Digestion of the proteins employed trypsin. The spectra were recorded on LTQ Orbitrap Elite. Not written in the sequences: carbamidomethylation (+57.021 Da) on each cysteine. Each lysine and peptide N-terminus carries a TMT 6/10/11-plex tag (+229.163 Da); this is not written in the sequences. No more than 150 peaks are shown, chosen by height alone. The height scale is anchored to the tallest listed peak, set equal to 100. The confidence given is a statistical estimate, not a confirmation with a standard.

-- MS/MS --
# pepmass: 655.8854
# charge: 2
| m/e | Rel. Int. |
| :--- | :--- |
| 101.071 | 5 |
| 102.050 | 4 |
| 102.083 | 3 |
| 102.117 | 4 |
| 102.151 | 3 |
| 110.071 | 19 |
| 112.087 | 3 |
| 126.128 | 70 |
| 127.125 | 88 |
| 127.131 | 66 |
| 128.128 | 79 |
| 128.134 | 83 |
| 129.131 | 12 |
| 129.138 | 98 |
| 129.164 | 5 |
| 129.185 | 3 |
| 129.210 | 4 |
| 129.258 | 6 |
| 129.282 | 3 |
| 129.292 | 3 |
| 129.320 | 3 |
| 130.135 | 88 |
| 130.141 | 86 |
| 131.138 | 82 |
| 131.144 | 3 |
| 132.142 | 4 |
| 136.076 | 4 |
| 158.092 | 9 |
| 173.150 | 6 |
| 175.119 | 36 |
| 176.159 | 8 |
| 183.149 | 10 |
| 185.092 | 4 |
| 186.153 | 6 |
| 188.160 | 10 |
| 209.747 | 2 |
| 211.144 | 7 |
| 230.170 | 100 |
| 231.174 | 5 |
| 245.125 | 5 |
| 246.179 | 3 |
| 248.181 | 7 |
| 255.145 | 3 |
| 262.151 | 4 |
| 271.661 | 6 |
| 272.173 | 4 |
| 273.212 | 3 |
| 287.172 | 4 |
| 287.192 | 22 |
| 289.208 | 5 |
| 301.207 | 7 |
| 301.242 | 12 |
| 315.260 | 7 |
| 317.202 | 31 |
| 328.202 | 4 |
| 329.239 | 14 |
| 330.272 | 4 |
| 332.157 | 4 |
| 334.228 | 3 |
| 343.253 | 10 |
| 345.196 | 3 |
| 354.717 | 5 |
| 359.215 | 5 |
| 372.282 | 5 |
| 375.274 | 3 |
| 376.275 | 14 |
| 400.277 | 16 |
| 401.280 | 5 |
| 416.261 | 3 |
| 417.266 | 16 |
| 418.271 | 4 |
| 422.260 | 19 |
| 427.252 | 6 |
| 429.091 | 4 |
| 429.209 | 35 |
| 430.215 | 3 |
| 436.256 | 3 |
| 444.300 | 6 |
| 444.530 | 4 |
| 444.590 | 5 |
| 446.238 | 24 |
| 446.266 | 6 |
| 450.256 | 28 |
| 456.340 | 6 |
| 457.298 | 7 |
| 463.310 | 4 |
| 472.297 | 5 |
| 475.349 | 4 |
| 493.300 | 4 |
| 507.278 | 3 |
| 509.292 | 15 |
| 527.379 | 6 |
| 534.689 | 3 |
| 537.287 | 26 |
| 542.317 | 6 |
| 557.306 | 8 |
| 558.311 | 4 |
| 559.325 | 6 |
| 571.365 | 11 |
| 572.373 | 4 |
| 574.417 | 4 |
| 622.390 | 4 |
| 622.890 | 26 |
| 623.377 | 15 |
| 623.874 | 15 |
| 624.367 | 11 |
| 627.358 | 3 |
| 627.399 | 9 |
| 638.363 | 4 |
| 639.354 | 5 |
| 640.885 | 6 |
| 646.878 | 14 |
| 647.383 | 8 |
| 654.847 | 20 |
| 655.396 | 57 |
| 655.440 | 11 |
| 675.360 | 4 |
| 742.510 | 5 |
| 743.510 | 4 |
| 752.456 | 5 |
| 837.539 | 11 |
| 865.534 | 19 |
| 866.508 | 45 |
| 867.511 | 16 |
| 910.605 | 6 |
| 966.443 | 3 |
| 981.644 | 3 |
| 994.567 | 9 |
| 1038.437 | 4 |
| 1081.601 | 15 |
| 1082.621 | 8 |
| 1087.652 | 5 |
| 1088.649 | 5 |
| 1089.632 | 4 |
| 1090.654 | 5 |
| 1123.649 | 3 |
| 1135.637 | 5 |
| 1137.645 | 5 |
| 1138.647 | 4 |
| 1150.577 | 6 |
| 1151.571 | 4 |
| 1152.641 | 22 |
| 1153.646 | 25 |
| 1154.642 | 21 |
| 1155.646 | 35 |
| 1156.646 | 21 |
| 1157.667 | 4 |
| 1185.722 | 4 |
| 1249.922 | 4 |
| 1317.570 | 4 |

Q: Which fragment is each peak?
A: 175.119 [y1+ +R]; 262.151 [y2+ +S]; 446.238 [y4+ +PS]; 559.325 [y5+ +I]; 866.508 [y8+ +PLP]; 994.567 [y9+ +Q]; 317.202 [b1+ +S]; 542.317 [b3+ +QP]; 752.456 [b5+ +LP]; 865.534 [b6+ +I]; 158.092 [y1-NH3+]; 245.125 [y2-NH3+]; 332.157 [y3-NH3+]; 429.209 [y4-NH3+]; 639.354 [y6-NH3+]; 427.252 [b2-H2O+]; 638.363 [b4-NH3+]; 289.208 [a1+]; 417.266 [a2+]; 837.539 [a6+]; 646.878 [precursor-H2O++]; 436.256 [QPLP internal]; 101.071 [immonium Q]; 112.087 [immonium R-NH3]; 230.170 [cleaved tag]; 126.128 [reporter]; 127.125 [reporter]; 127.131 [reporter]; 128.128 [reporter]; 128.134 [reporter]; 129.131 [reporter]; 129.138 [reporter]; 130.135 [reporter]; 130.141 [reporter]; 131.138 [reporter]; 131.144 [reporter]; 132.142 [reporter isotope]; 231.174 [cleaved tag isotope]; 418.271 [a2+ isotope]; 430.215 [y4-NH3+ isotope]; 647.383 [precursor-H2O++ isotope]; 867.511 [y8+ isotope]

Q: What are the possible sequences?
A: SQPLPIPSSR, confident, 99%

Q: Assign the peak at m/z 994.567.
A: Ion: y9+. m/z: 994.567. Corresponds to the last 9 residues (QPLPIPSSR), charge 1+.